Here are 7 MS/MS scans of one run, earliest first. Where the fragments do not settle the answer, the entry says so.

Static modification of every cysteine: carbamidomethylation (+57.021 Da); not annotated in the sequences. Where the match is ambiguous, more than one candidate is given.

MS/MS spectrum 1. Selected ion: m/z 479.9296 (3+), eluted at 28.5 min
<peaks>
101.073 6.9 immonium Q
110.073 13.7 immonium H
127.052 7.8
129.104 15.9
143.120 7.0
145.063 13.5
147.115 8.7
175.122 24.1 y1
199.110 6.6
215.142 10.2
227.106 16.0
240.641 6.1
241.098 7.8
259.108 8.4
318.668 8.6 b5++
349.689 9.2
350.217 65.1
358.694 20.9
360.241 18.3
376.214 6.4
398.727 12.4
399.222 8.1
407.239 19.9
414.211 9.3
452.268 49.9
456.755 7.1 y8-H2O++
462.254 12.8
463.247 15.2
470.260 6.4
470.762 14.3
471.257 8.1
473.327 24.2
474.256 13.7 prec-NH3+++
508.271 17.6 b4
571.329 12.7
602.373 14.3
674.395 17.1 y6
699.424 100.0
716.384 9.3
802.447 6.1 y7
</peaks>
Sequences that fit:
1. DRVHQQGSELIR (good, 90%)
Theoretical neutral mass: 1436.7484 Da | Mass error: +12.9 ppm | Explained intensity: 17% | Bonds covered: 4 of 11 | From protein: Rqc2 homolog RqcH (rqcH, A0A2R8A0A1) | Observed mass: 1436.767 Da

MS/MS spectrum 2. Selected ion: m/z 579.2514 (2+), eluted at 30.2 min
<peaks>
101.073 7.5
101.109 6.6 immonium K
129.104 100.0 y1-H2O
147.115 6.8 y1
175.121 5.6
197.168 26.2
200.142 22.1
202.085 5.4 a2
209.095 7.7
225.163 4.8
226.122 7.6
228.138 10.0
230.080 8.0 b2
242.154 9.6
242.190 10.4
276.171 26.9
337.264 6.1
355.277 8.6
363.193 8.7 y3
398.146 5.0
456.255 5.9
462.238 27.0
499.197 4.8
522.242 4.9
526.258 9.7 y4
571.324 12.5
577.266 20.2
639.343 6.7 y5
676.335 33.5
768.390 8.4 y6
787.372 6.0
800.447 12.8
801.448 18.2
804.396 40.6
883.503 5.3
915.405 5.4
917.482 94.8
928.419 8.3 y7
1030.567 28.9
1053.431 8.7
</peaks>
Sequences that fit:
1. NDCELYSEK (good, 90%)
Theoretical neutral mass: 1156.4707 Da | Mass error: +15.2 ppm | Explained intensity: 26% | Bonds covered: 6 of 8 | From protein: Chromosome partition protein Smc (smc, A0AAW8R7D9) | Observed mass: 1156.488 Da
Probably mixed in: KIIQVDGETR (2+, m/z 579.84): y1 175.121, b2 242.190, y2 276.171, b3 355.277, y4 462.238, y5 577.266, y6 676.335, y7 804.396, b8 883.503, y8 917.482, y9 1030.567

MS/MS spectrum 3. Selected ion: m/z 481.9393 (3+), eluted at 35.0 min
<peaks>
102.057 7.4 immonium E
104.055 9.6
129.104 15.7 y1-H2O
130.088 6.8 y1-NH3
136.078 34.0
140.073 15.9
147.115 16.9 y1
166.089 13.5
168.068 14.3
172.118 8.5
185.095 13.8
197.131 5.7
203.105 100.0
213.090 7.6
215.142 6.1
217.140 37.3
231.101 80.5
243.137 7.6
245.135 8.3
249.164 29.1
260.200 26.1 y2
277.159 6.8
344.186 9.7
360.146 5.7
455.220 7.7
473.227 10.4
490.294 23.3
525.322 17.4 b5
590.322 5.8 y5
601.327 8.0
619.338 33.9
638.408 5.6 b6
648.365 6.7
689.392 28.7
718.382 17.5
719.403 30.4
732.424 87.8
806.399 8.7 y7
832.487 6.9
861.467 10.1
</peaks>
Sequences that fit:
1. GTRPLISETNDIK (good, 90%)
Theoretical neutral mass: 1442.7729 Da | Mass error: +16.0 ppm | Explained intensity: 14% | Bonds covered: 5 of 12 | From protein: Endonuclease MutS2 (mutS2, A0A7Z8CYL2) | Observed mass: 1442.796 Da
Probably mixed in: TEIETELK (2+, m/z 481.76): b2 231.101, b3 344.186, b4 473.227, y4 490.294, y5 619.338, y6 732.424, y7 861.467

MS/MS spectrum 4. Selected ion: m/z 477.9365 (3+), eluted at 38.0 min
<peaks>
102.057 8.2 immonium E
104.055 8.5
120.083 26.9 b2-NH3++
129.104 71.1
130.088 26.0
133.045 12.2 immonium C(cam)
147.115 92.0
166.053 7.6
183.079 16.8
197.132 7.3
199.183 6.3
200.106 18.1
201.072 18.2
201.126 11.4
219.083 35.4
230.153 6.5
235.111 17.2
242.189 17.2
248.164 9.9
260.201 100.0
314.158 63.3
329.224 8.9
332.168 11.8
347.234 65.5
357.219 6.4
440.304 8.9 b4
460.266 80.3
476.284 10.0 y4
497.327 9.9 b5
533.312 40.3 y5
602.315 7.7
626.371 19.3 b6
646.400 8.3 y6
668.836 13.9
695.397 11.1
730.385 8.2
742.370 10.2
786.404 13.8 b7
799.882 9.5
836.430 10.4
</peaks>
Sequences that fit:
1. RVALGECIGTTVR (good, 90%)
Theoretical neutral mass: 1430.7664 Da | Mass error: +14.8 ppm | Explained intensity: 17% | Bonds covered: 6 of 12 | From protein: Uridylate kinase (pyrH, A0A2R7ZZS6) | Observed mass: 1430.788 Da

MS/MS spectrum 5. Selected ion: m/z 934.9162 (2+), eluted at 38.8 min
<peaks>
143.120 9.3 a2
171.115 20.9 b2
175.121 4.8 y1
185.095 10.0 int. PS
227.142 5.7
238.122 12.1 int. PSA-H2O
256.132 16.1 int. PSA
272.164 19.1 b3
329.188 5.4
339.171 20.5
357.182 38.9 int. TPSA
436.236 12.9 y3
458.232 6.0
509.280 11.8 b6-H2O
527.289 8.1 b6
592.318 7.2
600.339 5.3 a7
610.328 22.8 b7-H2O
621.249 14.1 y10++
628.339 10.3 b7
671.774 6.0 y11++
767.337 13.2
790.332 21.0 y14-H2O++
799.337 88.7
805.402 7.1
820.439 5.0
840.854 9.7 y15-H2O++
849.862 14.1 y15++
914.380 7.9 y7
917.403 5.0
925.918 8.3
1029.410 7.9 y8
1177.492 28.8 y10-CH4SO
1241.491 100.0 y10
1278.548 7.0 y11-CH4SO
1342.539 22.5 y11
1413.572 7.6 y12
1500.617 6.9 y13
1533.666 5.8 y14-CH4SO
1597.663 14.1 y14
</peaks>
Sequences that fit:
1. GLTPSATPDDDTM[Oxidation]DFNR (firm, 99%)
Theoretical neutral mass: 1867.7894 Da | Mass error: +15.2 ppm | Explained intensity: 73% | Bonds covered: 10 of 16 | From protein: Actin-like protein N-terminal domain-containing protein (CKN69_04930, A0A2R8A3S3) | Observed mass: 1867.818 Da

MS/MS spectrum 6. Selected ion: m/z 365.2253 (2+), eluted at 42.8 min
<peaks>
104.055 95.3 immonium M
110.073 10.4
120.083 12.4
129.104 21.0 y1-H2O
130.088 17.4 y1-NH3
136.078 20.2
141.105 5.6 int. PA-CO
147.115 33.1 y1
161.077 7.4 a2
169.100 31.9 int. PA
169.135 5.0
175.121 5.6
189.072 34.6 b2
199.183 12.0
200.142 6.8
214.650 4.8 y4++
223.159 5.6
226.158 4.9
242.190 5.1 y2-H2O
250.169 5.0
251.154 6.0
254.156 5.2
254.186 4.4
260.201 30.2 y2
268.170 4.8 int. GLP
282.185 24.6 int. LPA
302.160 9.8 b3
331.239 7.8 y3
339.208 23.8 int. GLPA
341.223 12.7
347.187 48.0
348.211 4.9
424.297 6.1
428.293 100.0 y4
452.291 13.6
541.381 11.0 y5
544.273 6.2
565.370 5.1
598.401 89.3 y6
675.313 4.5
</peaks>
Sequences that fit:
1. MGLPAIK (firm, 99%)
Theoretical neutral mass: 728.4255 Da | Mass error: +14.5 ppm | Explained intensity: 73% | Bonds covered: 6 of 6 | From protein: DNA polymerase I (polA, A0AAW8R8W9) | Observed mass: 728.436 Da

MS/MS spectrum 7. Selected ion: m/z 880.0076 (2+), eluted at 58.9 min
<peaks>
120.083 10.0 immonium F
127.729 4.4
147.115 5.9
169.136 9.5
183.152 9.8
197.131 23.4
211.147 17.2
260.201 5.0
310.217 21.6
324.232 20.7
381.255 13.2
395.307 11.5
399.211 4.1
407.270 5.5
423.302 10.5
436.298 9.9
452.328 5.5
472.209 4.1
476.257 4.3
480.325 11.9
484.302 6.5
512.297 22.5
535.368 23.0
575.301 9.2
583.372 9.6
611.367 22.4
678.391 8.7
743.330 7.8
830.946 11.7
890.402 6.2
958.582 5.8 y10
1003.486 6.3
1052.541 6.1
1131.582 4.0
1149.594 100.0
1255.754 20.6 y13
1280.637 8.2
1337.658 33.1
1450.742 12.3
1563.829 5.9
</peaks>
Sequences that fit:
1. EGVFAPTVTAGLASVAIR (tentative, 60%)
2. none of these (tentative, 40%)
Observed mass: 1758.001 Da

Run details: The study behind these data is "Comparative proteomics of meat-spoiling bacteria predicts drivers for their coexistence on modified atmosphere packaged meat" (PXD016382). Sample conditions: material: bacterial cells; medium: meat simulation medium; time: exponential growth phase. The enzyme used for digestion was trypsin. How were the spectra acquired? On Q Exactive HF-X, using HCD.